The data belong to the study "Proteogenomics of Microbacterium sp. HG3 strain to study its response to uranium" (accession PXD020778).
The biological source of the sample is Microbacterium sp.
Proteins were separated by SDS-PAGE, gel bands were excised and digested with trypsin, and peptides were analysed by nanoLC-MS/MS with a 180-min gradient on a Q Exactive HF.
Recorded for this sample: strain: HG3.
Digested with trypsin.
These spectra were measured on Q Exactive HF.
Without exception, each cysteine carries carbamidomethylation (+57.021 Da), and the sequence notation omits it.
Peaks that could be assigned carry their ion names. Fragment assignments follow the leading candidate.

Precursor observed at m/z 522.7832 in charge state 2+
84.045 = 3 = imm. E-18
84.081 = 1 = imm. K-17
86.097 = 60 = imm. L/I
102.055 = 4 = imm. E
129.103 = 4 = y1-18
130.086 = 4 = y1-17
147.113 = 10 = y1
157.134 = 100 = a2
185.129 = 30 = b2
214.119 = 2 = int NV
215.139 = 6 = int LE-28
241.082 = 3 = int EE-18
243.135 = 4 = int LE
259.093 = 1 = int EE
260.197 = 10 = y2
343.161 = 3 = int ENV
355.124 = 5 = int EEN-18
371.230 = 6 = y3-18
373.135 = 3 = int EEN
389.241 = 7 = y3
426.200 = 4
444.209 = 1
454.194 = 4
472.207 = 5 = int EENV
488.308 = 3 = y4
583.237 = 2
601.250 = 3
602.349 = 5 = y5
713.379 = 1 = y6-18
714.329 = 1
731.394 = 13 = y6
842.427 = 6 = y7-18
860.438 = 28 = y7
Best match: ALEENVELK, 99%
Modified residues: none
Calculated monoisotopic mass: 1043.5499 Da
Error: +1.9 ppm
Explained intensity: 96%
Measured neutral mass: 1043.552 Da